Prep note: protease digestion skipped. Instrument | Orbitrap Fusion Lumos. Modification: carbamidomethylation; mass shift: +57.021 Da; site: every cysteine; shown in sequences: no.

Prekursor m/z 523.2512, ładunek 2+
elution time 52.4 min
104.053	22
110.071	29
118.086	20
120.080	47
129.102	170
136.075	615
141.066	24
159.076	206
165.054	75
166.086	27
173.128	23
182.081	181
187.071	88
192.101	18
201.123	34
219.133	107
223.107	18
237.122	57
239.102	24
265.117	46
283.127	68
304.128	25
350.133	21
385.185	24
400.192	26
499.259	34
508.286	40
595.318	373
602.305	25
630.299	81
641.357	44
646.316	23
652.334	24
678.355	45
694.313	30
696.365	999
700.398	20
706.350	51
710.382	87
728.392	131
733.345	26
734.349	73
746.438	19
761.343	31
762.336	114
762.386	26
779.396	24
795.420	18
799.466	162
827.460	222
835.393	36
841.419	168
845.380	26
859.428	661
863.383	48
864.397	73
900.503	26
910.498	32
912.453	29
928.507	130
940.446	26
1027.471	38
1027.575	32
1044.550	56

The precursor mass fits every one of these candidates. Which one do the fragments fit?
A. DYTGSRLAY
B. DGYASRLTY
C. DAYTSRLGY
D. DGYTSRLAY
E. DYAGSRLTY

Answer: C (DAYTSRLGY). The matched b and y ions number 1 for A, 3 for B, 9 for C, 2 for D and 4 for E.

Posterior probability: 99%
Peak labels: 182.081: y1 +Y, 239.102: y2 +G, 508.286: y4 +RL, 595.318: y5 +S, 696.365: y6 +T, 859.428: y7 +Y, 187.071: b2 +DA, 350.133: b3 +Y, 694.313: b6 +TSR, 678.355: y6-H2O, 841.419: y7-H2O, 912.453: y8-H2O, 159.076: a2, 237.122: int YT-CO, 265.117: int YT, 136.075: immonium Y
Likely also present: RLIEESVTV (2+, m/z 523.30): 118.086: y1, 219.133: y2, 641.357: b5, 728.392: b6, 827.460: b7, 928.507: b8